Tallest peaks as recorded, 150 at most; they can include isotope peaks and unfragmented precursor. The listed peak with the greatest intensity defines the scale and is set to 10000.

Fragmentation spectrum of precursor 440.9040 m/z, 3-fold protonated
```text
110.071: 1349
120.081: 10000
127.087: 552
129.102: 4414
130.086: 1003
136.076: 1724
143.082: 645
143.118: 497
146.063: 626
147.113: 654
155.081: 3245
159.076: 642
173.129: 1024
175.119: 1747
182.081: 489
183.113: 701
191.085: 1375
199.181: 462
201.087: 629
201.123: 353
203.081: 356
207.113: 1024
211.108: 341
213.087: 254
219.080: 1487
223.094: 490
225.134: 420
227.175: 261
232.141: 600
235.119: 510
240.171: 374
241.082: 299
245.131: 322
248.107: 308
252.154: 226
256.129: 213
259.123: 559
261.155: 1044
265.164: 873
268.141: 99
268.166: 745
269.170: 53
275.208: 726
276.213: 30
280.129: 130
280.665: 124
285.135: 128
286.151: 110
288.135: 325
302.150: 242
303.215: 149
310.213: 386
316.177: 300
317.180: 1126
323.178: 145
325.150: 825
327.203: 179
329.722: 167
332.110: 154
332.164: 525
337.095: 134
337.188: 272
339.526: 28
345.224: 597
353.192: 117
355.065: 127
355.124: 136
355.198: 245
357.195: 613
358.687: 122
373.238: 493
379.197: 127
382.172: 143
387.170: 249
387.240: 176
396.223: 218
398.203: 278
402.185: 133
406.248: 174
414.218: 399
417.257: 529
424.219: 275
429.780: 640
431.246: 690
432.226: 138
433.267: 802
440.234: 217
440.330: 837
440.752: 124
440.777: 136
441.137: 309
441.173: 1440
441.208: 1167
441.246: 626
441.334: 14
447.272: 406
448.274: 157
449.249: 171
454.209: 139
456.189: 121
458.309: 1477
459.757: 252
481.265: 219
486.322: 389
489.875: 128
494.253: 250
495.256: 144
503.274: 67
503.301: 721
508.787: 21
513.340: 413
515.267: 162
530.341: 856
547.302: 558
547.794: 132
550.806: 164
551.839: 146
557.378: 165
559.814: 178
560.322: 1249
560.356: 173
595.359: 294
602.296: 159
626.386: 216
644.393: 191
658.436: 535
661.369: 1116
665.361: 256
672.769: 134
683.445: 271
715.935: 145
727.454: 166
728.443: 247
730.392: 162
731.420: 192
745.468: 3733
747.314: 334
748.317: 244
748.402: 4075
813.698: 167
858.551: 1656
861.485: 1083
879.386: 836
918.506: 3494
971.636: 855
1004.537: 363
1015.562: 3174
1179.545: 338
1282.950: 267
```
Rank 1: ASFPGISTGPMKK, probability 99%
PTMs: none; Elemental formula: C59H97N15O17S; Calculated monoisotopic mass: 1319.6908 Da; Backbone bonds with an ion: 11 of 12; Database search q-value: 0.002; Source protein: Laminin subunit beta-1 (LAMB1, P07942); Protein's organism: Homo sapiens; Precursor neutral mass: 1319.690 Da
Fragment matches: 120.081 is immonium F, 129.102 is y1-H2O+, 130.086 is y1-NH3+, 147.113 is y1+, 159.076 is b2+, 252.154 is y4++, 256.129 is internal TGP, 268.166 is internal PGI, 269.170 is internal PGI isotope, 275.208 is y2+, 276.213 is y2+ isotope, 280.665 is y5++, 288.135 is b3-H2O+, 302.150 is internal FPG, 355.198 is internal PGIS, 357.195 is internal PMK, 387.170 is internal TGPM, 406.248 is y3+, 414.218 is internal GPMK, 431.246 is y8++, 459.757 is y9++, 503.301 is y4+, 560.322 is y5+, 661.369 is y6+, 730.392 is y7-H2O+, 748.402 is y7+, 861.485 is y8+, 918.506 is y9+, 1015.562 is y10+

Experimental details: Organism(s): Homo sapiens. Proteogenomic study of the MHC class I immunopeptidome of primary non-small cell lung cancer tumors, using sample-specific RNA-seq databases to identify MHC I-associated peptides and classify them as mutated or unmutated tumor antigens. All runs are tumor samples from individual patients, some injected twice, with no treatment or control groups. The sample: material: lung tumor tissue; clinical group: non-small cell lung carcinoma; extract: MHC class I immunoprecipitation (W6/32), eluted peptides. No protease was added before measurement. Instrument = orbitrap.